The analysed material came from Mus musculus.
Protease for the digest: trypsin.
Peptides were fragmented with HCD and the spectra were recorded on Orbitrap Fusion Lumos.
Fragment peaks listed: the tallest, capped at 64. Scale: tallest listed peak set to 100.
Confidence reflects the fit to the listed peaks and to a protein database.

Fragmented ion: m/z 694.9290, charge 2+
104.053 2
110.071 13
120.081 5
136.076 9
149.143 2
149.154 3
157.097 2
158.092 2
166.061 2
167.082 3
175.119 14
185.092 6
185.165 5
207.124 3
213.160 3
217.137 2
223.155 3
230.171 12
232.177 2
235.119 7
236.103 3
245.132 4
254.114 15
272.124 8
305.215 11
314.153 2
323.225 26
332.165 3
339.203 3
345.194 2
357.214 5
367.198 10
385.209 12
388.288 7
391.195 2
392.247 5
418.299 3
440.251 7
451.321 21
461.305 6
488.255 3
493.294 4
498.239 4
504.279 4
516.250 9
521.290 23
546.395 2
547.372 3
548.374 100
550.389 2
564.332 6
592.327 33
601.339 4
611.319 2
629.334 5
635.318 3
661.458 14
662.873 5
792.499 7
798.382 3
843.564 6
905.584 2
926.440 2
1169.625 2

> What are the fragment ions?
- y2, 548.374
- y1, 451.321
- PSS-H2O internal, 254.114
- y3, 661.458
- LPSS internal, 385.209
- tag ion, 305.215
- PSSLM internal, 516.250
- PSS internal, 272.124
- y4, 792.499
- PSSLML internal, 629.334
- a2, 185.165
- SLM internal, 332.165
- b2, 213.160
- imm. M, 104.053
- SLM-H2O internal, 314.153
- y5, 905.584

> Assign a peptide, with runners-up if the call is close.
VLPSSLMLPK(tmtpro) - almost certain, 99%